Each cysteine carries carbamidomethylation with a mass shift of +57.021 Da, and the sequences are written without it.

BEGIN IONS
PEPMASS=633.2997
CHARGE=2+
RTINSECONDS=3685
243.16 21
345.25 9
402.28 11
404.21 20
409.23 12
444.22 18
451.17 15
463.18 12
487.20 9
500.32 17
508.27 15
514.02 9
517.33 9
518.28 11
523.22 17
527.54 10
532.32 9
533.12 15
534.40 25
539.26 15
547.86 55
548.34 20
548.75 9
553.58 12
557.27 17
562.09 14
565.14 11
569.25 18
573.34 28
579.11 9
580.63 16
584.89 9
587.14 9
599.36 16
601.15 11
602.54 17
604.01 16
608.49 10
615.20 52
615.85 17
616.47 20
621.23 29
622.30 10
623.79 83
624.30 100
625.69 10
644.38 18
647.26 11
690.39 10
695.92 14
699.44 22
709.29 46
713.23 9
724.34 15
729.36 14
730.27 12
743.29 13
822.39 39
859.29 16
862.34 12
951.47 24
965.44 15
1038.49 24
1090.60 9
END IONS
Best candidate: VGASELADGGFDK
Certainty: confident, 99%
Modifications: none
Cleavages seen: 6 of 12
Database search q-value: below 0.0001
Protein match: Uncharacterized protein (AB1Y20_005080, A0AB34J359)
Measured neutral mass: 1264.585 Da
Labelled peaks: 409.23 (y_3) | 523.22 (y_5) | 709.29 (y_7) | 822.39 (y_8) | 951.47 (y_9) | 1038.49 (y_10) | 444.22 (b_5) | 557.27 (b_6) | 743.29 (b_8) | 621.23 (y_6-NH3) | 539.26 (b_6-H2O) | 624.30 (precursor-H2O^2) | 622.30 (y_6-NH3+i)

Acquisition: Sample: Prymnesium parvum. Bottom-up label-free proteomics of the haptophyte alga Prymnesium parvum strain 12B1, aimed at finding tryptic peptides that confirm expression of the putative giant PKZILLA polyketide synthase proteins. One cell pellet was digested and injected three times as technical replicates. The sample: strain: 12B1; material: lyophilized cell pellet; extract: tryptic peptides (urea/SDS lysate). Proteolysis: trypsin. Instrument = Orbitrap Fusion; fragmentation = CID. The fragment scans are low resolution (about ±0.5 m/z).